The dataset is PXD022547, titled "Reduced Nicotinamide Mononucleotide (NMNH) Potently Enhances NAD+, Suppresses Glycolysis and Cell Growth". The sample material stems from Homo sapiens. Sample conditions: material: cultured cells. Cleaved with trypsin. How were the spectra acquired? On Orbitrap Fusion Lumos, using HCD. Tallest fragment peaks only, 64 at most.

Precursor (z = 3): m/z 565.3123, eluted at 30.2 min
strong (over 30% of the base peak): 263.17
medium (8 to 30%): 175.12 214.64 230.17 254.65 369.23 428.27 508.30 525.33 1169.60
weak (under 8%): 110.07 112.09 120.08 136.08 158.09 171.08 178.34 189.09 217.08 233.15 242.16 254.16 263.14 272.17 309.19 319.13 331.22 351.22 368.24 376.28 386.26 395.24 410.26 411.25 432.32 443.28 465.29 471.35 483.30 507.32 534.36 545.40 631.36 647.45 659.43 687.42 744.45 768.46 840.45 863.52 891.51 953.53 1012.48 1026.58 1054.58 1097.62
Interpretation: SEIK(tmt)GFYDPPRR (prob. 0.99)
Mods: a TMT 6/10/11-plex tag on K4; Molecular formula: C74[13C]4H121N20[15N]O21; Calculated monoisotopic mass: 1692.9150 Da; Mass error: +0.0 ppm; Bonds covered: 9 of 11; Source protein: Heterogeneous nuclear ribonucleoprotein H3 (HNRNPH3, P31942); Residues: 94-105; Order taken from the database: S1-E2, I3-K4
Fragment assignments: immonium R-17 = 112.09, immonium F = 120.08, immonium Y = 136.08, y1-17 = 158.09, y1 = 175.12, a2 = 189.09, y3^2+ = 214.64, b2 = 217.08, tag ion = 230.17, PR internal = 254.16, y4-17^2+ = 254.65, y4^2+ = 263.17, y2 = 331.22, PPR internal = 351.22, y3-18 = 410.26, y3-17 = 411.25, y3 = 428.27, IK(tmt) internal = 471.35, y4-18 = 507.32, y4-17 = 508.30, y4 = 525.33, a4 = 659.43, b4 = 687.42, b5 = 744.45, a6 = 863.52, b6 = 891.51, a7 = 1026.58, b7 = 1054.58, b8 = 1169.60